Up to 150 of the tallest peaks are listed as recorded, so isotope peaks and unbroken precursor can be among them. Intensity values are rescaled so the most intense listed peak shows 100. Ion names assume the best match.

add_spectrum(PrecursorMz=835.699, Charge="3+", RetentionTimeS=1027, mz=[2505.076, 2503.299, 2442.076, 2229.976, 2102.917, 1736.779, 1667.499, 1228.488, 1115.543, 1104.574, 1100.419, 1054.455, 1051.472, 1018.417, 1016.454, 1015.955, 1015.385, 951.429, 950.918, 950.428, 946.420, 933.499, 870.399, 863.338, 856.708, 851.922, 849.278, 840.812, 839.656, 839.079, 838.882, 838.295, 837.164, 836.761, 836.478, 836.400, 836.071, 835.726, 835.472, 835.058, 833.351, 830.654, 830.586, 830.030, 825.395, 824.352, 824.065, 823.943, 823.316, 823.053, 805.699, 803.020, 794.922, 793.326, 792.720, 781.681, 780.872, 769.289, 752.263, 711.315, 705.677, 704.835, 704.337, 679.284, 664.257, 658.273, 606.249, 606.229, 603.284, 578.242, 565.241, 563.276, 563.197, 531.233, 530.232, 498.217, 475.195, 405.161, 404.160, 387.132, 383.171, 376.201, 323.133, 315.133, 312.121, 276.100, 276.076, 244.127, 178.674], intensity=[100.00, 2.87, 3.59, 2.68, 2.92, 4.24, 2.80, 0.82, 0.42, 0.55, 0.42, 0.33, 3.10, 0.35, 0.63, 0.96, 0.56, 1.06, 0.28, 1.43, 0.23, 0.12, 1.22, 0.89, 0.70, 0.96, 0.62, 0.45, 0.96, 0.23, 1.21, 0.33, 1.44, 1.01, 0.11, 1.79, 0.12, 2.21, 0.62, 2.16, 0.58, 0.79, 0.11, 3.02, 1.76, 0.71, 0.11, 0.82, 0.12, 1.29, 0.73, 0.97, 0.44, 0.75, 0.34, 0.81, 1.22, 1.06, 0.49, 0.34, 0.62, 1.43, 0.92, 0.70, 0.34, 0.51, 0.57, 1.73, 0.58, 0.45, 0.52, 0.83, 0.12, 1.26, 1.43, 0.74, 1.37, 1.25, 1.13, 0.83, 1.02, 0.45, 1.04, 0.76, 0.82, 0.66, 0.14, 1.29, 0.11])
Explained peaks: b2 at 276.100, b3-17 at 387.132, b3 at 404.160, b4 at 475.195, a5 at 578.242, b5 at 606.229, y12^2+ at 704.337, y12^2+ M+1 at 704.835, b6-17 at 752.263, b6 at 769.289, y15^2+ at 825.395, p-17^3+ at 830.030, y17^2+ at 950.428, y18^2+ at 1015.955, y18^2+ M+1 at 1016.454, y19^2+ at 1051.472, y16 at 1736.779, y20 at 2229.976, p at 2505.076
Match: M[Oxidation]QQAMYSGNAPADMDKFVEEAR 0.90
Mods: oxidation on M1
Formula: C104H161N29O37S3
Share of listed intensity explained: 68%
Backbone bonds with an ion: 7 of 21
Protein: Trigger factor (tig, B2UQZ3)
Residues: 327-348
Precursor neutral mass: 2504.075 Da

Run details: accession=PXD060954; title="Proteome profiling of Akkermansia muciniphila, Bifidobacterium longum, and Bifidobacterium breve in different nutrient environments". Origin (species): Akkermansia muciniphila ATCC BAA-835. Sample details: strain: ATCC BAA-835; treatment: monoculture; medium: BHI base medium; material: cell pellet; time: 24 h. Proteins were subjected to digestion with trypsin. Mass spectrometer: timsTOF Pro.